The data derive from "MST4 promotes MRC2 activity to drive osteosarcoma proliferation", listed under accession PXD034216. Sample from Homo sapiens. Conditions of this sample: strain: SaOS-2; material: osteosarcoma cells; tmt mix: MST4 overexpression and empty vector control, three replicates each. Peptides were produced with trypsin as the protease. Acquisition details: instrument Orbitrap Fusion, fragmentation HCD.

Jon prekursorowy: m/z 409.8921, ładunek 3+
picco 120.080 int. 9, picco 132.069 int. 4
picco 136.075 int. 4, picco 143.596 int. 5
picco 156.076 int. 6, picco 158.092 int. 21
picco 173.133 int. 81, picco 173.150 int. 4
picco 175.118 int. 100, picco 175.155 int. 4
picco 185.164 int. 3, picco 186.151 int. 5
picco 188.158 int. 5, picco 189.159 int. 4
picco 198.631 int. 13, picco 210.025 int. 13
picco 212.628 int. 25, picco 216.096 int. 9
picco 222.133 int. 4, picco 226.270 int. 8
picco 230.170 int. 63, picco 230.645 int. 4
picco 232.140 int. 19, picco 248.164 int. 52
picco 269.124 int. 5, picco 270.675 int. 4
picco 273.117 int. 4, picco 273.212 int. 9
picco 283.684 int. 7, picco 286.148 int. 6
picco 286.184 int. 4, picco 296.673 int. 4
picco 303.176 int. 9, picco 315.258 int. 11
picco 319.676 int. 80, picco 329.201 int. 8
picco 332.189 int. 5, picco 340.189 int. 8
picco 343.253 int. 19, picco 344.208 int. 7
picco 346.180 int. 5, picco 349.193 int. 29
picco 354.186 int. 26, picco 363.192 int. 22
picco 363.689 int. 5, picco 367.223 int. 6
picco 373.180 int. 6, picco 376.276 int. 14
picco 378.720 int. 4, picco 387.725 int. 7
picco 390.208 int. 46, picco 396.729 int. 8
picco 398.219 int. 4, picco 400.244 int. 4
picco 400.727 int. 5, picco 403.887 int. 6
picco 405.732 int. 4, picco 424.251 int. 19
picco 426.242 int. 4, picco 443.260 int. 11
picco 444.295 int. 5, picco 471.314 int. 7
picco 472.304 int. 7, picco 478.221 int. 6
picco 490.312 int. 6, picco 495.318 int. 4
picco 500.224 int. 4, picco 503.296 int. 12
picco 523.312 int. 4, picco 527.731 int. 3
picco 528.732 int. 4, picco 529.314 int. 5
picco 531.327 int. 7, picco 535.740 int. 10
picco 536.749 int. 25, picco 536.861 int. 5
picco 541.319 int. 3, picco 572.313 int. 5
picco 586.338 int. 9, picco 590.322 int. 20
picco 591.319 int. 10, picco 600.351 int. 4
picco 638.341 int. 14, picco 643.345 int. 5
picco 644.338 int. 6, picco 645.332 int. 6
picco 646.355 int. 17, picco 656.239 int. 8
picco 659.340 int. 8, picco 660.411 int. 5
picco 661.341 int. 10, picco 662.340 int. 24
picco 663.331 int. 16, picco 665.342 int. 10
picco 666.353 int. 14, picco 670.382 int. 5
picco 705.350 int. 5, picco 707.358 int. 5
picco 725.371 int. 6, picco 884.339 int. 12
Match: (+229.16)-H(+57.02)VDSLSQR
ID confidence: fairly high, 90%
PTMs: a TMT 6/10/11-plex tag on the N-terminus and carbamidomethylation on H1
Elemental formula: C48[13C]4H87N16[15N]O17
Error: -2.1 ppm
Matched intensity: 41%
Bond coverage: 7 of 7
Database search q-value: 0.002
Protein match: Septin-9 (SEPTIN9, Q9UHD8)
Protein positions: 77-84
Taxon: Homo sapiens
Peak identities: 158.092 = y(1)-17 | 175.118 = y(1) | 212.628 = b(1)^2 | 230.170 = whole tag | 286.148 = y(2)-17 | 303.176 = y(2) | 319.676 = b(3)^2 | 354.186 = b(4)-18^2 | 363.192 = b(4)^2 | 373.180 = y(3)-17 | 390.208 = y(3) | 403.887 = precursor-18^3 | 424.251 = b(1) | 495.318 = a(2) | 503.296 = y(4) | 523.312 = b(2) | 572.313 = y(5)-18 | 590.322 = y(5) | 638.341 = b(3) | 705.350 = y(6) | 707.358 = b(4)-18 | 725.371 = b(4)